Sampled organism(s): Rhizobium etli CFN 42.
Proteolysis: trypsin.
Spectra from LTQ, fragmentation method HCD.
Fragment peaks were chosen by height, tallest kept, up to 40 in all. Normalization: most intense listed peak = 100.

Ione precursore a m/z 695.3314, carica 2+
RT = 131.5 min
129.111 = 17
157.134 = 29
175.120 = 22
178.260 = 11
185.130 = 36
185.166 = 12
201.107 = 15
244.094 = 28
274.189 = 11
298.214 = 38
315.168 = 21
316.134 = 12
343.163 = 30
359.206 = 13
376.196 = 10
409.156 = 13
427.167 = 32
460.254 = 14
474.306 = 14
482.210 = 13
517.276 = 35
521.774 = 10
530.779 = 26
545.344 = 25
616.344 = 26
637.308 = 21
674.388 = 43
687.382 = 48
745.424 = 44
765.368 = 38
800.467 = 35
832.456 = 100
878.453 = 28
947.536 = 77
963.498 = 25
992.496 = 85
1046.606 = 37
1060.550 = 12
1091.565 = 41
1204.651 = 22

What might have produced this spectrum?
1) [Gln->pyro-Glu]-QMSPMSAEATVVR 99%

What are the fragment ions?
y1 (175.120); y2 (274.189); y4 (474.306); y5 (545.344); y6 (674.388); y7 (745.424); y8 (832.456); y9 (963.498); y10 (1060.550); y10(2+) (530.779); b4 (427.167); y10-18(2+) (521.774); b4-18 (409.156); internal MSP (316.134)
Probably co-isolated: GADVVFIAVGTPSR/2 at m/z 694.88, with b3 (244.094); b4 (343.163); y3 (359.206); y4 (460.254); y5 (517.276); y6 (616.344); y7 (687.382); y8 (800.467); y9 (947.536); y10 (1046.606)